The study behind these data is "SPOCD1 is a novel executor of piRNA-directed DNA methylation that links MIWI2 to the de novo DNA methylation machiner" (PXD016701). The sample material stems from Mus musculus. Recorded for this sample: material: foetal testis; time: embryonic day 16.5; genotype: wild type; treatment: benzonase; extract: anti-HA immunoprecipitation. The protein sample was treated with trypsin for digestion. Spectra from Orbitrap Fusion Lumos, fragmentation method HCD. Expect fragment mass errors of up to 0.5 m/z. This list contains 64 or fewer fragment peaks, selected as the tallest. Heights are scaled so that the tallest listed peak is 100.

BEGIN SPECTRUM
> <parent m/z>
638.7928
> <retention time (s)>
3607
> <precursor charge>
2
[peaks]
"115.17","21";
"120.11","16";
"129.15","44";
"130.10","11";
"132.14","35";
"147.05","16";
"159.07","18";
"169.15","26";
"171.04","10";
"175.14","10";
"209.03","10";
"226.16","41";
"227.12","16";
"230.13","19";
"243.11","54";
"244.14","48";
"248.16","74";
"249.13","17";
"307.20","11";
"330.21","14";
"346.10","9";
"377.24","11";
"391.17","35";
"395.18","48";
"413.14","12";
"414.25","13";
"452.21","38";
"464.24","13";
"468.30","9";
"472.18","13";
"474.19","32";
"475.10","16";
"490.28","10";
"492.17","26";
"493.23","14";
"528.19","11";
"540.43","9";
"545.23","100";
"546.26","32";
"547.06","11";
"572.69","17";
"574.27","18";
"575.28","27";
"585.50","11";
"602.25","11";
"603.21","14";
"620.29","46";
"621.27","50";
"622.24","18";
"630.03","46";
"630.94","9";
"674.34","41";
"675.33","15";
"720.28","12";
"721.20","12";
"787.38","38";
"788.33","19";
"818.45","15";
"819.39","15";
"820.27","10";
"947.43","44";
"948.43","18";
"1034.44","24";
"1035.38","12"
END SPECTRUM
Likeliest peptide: NQSC[Carbamidomethyl]LEPC[Carbamidomethyl]LR [very high, 99%]
Modifications: carbamidomethylation on C4 and carbamidomethylation on C8
Calculated monoisotopic mass: 1275.5700 Da
Cleavages seen: 6 of 9
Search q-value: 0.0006
Assignments:
175.14	y1
226.16	b2-NH3
243.11	b2
330.21	b3
472.18	b4-H2O
474.19	y7²⁺
490.28	b4
528.19	y4-NH3
545.23	y4
546.26	y4 M+1
575.28	a5
603.21	b5
630.03	precursor-H2O²⁺
674.34	y5
675.33	y5 M+1
787.38	y6
788.33	y6 M+1
947.43	y7
948.43	y7 M+1
1034.44	y8
1035.38	y8 M+1